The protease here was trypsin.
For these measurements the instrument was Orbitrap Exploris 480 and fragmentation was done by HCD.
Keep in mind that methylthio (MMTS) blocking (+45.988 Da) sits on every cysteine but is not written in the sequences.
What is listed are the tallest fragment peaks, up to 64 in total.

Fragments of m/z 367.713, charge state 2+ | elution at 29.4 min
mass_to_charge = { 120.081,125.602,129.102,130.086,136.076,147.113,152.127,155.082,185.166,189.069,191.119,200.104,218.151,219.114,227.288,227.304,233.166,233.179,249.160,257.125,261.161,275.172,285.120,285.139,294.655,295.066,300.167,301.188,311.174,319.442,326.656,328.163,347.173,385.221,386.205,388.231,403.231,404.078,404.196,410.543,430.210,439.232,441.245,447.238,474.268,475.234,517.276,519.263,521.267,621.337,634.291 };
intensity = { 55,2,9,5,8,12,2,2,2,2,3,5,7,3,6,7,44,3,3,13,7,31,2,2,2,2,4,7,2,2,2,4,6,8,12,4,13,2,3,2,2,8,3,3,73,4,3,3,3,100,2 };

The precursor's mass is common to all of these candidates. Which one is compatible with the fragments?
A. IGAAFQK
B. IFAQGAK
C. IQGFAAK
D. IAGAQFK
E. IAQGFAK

(B)
The b and y ion matches total 4 for A, 9 for B, 5 for C, 4 for D and 5 for E.

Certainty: secure
What each peak is: imm. F = 120.081 | y1-H2O+ = 129.102 | y1-NH3+ = 130.086 | y1+ = 147.113 | FA-CO internal = 191.119 | AQ internal = 200.104 | y2+ = 218.151 | FA internal = 219.114 | a2+ = 233.166 | AQG internal = 257.125 | b2+ = 261.161 | y3+ = 275.172 | y6++ = 311.174 | AQGA internal = 328.163 | FAQ internal = 347.173 | y4-H2O+ = 385.221 | y4-NH3+ = 386.205 | y4+ = 403.231 | FAQG internal = 404.196 | y5+ = 474.268 | b5+ = 517.276 | y6+ = 621.337